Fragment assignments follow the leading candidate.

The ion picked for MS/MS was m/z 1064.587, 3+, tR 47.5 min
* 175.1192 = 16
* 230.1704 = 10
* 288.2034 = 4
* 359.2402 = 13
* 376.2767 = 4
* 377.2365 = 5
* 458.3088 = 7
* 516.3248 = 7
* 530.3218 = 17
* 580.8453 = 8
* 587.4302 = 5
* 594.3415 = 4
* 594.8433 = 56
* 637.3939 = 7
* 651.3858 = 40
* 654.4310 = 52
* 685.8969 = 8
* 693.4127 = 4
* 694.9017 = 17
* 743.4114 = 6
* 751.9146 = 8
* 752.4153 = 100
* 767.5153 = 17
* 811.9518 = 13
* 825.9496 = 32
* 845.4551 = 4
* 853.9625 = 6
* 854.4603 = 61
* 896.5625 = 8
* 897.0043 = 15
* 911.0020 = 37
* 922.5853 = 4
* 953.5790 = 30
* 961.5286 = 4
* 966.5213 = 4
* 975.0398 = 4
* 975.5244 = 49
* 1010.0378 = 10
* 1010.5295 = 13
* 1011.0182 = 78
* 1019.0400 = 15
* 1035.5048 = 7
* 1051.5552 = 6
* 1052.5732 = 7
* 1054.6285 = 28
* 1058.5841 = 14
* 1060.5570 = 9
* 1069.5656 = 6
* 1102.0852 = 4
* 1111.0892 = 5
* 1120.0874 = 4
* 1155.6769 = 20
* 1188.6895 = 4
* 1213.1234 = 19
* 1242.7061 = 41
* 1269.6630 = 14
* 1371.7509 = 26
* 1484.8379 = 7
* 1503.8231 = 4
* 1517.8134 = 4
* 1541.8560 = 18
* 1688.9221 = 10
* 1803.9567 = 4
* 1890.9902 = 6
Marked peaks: [(175.1192, "y(1) +R"), (288.2034, "y(2) +I"), (359.2402, "y(3) +A"), (458.3088, "y(4) +V"), (654.4310, "y(6) +PV"), (767.5153, "y(7) +I"), (896.5625, "y(8) +E"), (953.5790, "y(9) +G"), (1054.6285, "y(10) +T"), (1155.6769, "y(11) +T"), (1242.7061, "y(12) +S"), (1371.7509, "y(13) +E"), (1484.8379, "y(14) +L"), (1541.8560, "y(15) +G"), (1688.9221, "y(16) +F"), (1803.9567, "y(17) +D"), (1890.9902, "y(18) +S"), (587.4302, "b(1) +[TMT6plex]-K[TMT6plex]"), (922.5853, "b(4) +TFS"), (530.3218, "b(5) 2+ +H"), (1188.6895, "b(6) +E"), (594.8433, "b(6) 2+"), (651.3858, "b(7) 2+ +L"), (694.9017, "b(8) 2+ +S"), (1503.8231, "b(9) +D"), (752.4153, "b(9) 2+"), (825.9496, "b(10) 2+ +F"), (854.4603, "b(11) 2+ +G"), (911.0020, "b(12) 2+ +L"), (975.5244, "b(13) 2+ +E"), (1019.0400, "b(14) 2+ +S"), (1069.5656, "b(15) 2+ +T"), (1120.0874, "b(16) 2+ +T"), (1213.1234, "b(18) 2+ +GE"), (1269.6630, "b(19) 2+ +I"), (685.8969, "b(8)-H2O 2+"), (743.4114, "b(9)-H2O 2+"), (845.4551, "b(11)-H2O 2+"), (966.5213, "b(13)-H2O 2+"), (1010.0378, "b(14)-H2O 2+"), (1010.5295, "b(14)-NH3 2+"), (1060.5570, "b(15)-H2O 2+"), (1111.0892, "b(16)-H2O 2+"), (1058.5841, "prec-H2O 3+"), (230.1704, "tag ion")]
Top candidate: [TMT6plex]-K[TMT6plex]TFSHELSDFGLESTTGEIPVVAIR (prob. 0.99)
Modified residues: a TMT 6/10/11-plex tag on the N-terminus and a TMT 6/10/11-plex tag on K1
Formula: C138[13C]8H233N33[15N]2O44
Calculated monoisotopic mass: 3190.7280 Da
Explained intensity: 82%
Backbone bonds with an ion: 21 of 24
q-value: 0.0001
Organism: Rattus norvegicus
Measured neutral mass: 3190.739 Da

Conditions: Material from Rattus norvegicus was analysed. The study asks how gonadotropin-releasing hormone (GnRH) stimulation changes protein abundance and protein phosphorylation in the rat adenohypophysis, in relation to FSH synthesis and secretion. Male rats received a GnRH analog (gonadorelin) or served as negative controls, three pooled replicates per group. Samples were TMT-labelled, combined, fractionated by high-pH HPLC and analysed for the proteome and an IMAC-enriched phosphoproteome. The sample: material: adenohypophysis; multiplexed conditions: negative control and GnRH (gonadorelin) treated. Cleaved with trypsin. How were the spectra acquired? On Q Exactive HF, using HCD.